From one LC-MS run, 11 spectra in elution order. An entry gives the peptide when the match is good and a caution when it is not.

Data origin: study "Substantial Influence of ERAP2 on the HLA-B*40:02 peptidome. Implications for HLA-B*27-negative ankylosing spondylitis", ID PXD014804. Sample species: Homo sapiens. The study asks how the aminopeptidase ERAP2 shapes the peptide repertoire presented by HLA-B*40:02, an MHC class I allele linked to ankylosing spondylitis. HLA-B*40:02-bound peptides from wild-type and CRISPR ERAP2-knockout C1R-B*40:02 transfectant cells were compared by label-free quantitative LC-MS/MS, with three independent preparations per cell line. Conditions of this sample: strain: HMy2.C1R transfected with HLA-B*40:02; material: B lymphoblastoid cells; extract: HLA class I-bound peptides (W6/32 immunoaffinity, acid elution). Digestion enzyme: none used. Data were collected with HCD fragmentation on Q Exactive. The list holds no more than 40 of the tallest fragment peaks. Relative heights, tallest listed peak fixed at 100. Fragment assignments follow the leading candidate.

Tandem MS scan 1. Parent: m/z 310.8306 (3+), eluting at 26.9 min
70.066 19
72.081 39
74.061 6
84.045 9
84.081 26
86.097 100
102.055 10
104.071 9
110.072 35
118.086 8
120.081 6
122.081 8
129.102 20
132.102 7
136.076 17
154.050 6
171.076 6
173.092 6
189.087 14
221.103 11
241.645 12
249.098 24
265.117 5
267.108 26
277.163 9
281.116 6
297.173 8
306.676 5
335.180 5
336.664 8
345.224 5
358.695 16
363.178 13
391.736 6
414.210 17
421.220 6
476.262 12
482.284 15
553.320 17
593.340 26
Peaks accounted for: y(1) 118.086 | y(6) 593.340 | y(6)++ 297.173 | y(8)-H2O++ 421.220 | a(2) 173.092 | internal EH-H2O 249.098 | internal EH 267.108 | internal HPAG 363.178 | internal PAGHL 476.262 | immonium P 70.066 | immonium V 72.081 | immonium E-H2O 84.045 | immonium L/I 86.097 | immonium E 102.055 | immonium H 110.072
Rank 1: AEHPAGHLV - 0.60 / other - 0.40

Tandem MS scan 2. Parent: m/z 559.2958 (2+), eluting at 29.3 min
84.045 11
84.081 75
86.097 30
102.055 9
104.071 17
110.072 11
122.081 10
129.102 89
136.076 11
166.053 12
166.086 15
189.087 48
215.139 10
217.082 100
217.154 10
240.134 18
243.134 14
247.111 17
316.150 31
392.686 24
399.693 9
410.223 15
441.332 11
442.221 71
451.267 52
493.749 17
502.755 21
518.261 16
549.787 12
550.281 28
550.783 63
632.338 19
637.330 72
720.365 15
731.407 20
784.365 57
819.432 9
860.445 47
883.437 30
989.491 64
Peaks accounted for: y(5) 632.338 | y(6) 731.407 | y(7) 860.445 | y(8) 989.491 | b(8)++ 493.749 | y(2)-H2O 243.134 | b(2)-H2O 240.134 | p-NH3++ 550.783 | internal EVS 316.150 | immonium E-H2O 84.045 | immonium K-NH3 84.081 | immonium L/I 86.097 | immonium E 102.055
Rank 1: KEEVSRQEL - 0.99
Modifications: none | Monoisotopic mass: 1116.5775 Da | Cleavages seen: 5 of 8 | Protein's organism: Homo sapiens

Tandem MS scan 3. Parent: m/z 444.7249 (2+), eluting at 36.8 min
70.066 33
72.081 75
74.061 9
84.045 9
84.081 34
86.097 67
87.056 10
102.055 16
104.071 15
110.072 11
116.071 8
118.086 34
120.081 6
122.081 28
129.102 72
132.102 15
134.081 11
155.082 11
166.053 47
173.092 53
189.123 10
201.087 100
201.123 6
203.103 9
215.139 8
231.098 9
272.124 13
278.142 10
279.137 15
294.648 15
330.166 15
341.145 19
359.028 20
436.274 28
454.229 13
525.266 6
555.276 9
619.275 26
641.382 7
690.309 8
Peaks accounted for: y(1) 118.086 | y(2) 189.123 | b(2) 201.087 | a(2) 173.092 | immonium V 72.081 | immonium T 74.061 | immonium E-H2O 84.045 | immonium L/I 86.097 | immonium N 87.056 | immonium E 102.055
Rank 1: AEITNGNAV - 0.90
Modifications: none | Monoisotopic mass: 887.4349 Da | Cleavages seen: 3 of 8 | Protein's organism: Homo sapiens

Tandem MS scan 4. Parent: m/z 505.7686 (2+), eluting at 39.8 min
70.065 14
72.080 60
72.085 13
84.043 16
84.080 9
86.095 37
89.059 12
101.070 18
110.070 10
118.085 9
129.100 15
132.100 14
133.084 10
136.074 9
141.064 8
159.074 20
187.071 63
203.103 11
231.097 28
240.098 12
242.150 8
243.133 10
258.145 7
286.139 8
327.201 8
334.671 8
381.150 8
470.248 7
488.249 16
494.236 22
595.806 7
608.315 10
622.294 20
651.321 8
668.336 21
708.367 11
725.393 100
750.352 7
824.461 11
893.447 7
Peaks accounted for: y(1) 118.085 | y(6) 725.393 | y(7) 824.461 | b(2) 187.071 | b(3) 286.139 | b(8) 893.447 | y(6)-NH3 708.367 | a(2) 159.074 | a(3) 258.145 | internal PRPEQ 608.315 | immonium P 70.065 | immonium V 72.080 | immonium E-H2O 84.043 | immonium Q 101.070
Rank 1: GEVPRPEQV - 0.75 / GEVPREPQV - 0.10

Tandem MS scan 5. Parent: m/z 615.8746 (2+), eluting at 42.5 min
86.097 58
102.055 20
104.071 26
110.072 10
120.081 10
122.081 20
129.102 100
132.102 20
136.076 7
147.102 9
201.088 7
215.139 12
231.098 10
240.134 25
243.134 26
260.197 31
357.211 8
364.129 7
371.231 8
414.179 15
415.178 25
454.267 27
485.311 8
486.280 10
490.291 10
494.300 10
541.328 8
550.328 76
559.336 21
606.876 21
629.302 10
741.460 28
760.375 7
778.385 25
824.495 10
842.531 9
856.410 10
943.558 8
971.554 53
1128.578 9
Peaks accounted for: y(1) 132.102 | y(2) 260.197 | y(4) 490.291 | b(6) 741.460 | b(6)++ 371.231 | b(8) 971.554 | b(8)++ 486.280 | b(9)++ 550.328 | b(7)-H2O 824.495 | a(8) 943.558 | p-H2O++ 606.876 | internal TL 215.139 | internal TE 231.098 | immonium L/I 86.097 | immonium E 102.055
Rank 1: REKTLITEKL - 0.90
Modifications: none | Monoisotopic mass: 1229.7343 Da | Cleavages seen: 3 of 9 | Protein's organism: Homo sapiens

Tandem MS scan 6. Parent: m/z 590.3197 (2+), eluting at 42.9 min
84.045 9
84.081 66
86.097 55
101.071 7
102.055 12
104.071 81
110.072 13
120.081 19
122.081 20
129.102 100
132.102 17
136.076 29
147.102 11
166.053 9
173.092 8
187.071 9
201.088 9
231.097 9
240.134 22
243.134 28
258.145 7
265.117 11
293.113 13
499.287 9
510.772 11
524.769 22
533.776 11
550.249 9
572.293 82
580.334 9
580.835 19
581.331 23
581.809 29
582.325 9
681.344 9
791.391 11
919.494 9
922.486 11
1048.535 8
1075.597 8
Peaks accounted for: y(1) 132.102 | y(5) 681.344 | y(7) 922.486 | b(2) 258.145 | b(4) 499.287 | b(7) 919.494 | b(8) 1048.535 | b(8)++ 524.769 | y(2)-H2O 243.134 | y(6)-H2O 791.391 | b(2)-H2O 240.134 | p-NH3++ 581.809 | internal KEYE 550.249 | immonium E-H2O 84.045 | immonium K-NH3 84.081 | immonium L/I 86.097 | immonium Q 101.071 | immonium E 102.055 | immonium Y 136.076
Rank 1: KELQKEYEI - 0.99
Modifications: none | Monoisotopic mass: 1178.6183 Da | Cleavages seen: 4 of 8 | Protein's organism: Homo sapiens

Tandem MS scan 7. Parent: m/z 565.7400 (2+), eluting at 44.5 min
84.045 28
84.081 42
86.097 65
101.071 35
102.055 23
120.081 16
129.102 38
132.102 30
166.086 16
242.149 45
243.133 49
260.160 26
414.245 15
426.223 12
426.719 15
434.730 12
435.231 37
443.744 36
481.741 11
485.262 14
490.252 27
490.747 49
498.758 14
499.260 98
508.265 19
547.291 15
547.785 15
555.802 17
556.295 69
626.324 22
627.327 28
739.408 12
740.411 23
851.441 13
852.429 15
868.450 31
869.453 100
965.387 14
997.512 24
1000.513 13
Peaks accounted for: y(1) 166.086 | b(9) 965.387 | immonium E-H2O 84.045 | immonium E 102.055 | immonium F 120.081
Rank 1: REYGGEGTDF - 0.45 / other - 0.55
Likely interfering peptide: KERPDLEQL [z=2] - y(1) 132.102 | y(2) 260.160 | b(3) 414.245 | b(5) 626.324 | b(6) 739.408 | b(7) 868.450

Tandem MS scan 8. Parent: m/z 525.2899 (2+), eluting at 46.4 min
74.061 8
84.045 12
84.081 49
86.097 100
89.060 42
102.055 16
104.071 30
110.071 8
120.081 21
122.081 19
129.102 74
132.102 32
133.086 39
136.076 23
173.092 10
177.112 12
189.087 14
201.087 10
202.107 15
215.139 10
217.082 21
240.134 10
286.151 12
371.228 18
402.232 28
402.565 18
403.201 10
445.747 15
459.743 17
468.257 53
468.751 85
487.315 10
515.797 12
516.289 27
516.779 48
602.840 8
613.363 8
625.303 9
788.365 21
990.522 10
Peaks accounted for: y(1) 132.102 | b(2) 286.151 | b(6)++ 403.201 | b(7)++ 459.743 | b(5)-NH3 625.303 | b(6)-NH3 788.365 | p-H2O++ 516.289 | p-NH3++ 516.779 | immonium E-H2O 84.045 | immonium L/I 86.097 | immonium E 102.055 | immonium Y 136.076
Rank 1: REERAYIL - 0.90
Modifications: none | Monoisotopic mass: 1048.5665 Da | Cleavages seen: 3 of 7 | Protein's organism: Homo sapiens

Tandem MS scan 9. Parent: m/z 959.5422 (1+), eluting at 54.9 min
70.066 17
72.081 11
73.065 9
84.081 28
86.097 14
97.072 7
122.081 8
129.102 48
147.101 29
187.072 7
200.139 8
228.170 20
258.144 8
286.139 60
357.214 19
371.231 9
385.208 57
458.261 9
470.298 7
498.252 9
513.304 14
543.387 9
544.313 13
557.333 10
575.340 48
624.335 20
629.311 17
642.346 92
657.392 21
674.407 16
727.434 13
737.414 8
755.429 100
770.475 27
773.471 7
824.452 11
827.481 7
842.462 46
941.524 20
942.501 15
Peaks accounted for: y(5) 575.340 | y(6) 674.407 | y(7) 773.471 | b(2) 187.072 | b(3) 286.139 | b(4) 385.208 | b(5) 513.304 | b(6) 642.346 | b(7) 755.429 | b(8) 842.462 | y(5)-H2O 557.333 | b(6)-H2O 624.335 | b(7)-H2O 737.414 | b(8)-H2O 824.452 | a(3) 258.144 | a(4) 357.214 | a(7) 727.434 | p-H2O 941.524 | internal VK 228.170 | internal KEL 371.231 | internal KELS 458.261 | internal VKEL 470.298 | immonium V 72.081 | immonium K-NH3 84.081 | immonium L/I 86.097
Rank 1: GEVVKELSV - 0.99
Modifications: none | Monoisotopic mass: 958.5335 Da | Cleavages seen: 7 of 8 | Protein's organism: Homo sapiens

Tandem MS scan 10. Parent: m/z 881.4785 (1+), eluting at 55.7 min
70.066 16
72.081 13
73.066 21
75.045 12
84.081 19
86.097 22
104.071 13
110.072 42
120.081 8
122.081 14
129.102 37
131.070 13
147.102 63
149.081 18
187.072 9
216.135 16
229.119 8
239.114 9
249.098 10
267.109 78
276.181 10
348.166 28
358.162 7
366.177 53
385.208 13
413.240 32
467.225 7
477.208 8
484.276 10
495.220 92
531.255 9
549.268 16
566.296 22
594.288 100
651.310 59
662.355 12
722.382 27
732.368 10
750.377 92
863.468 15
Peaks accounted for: b(2) 267.109 | b(3) 366.177 | b(4) 495.220 | b(5) 594.288 | b(6) 651.310 | b(7) 750.377 | b(4)-H2O 477.208 | b(7)-H2O 732.368 | a(2) 239.114 | a(4) 467.225 | a(5) 566.296 | a(7) 722.382 | p-H2O 863.468 | internal EV 229.119 | internal EVE 358.162 | internal VEVG 385.208 | immonium V 72.081 | immonium L/I 86.097 | immonium H 110.072
Rank 1: HEVEVGVL - 0.90
Modifications: none | Monoisotopic mass: 880.4654 Da | Cleavages seen: 6 of 7 | Protein's organism: Homo sapiens

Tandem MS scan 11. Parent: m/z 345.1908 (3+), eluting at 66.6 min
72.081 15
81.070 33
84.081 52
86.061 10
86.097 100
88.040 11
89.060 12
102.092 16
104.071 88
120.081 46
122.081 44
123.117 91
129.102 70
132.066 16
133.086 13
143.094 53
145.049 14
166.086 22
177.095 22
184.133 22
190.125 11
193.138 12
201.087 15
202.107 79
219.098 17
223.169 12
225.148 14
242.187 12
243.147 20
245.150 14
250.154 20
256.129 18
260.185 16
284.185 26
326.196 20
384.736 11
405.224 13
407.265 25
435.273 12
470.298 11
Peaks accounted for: y(1) 166.086 | y(3) 407.265 | b(2) 201.087 | immonium K-NH3 84.081 | immonium L/I 86.097 | immonium D 88.040 | immonium F 120.081
Rank 1: AETPDIKLF - 0.85 / other - 0.15
Modifications: none | Monoisotopic mass: 1032.5492 Da | Cleavages seen: 3 of 8 | Protein's organism: Homo sapiens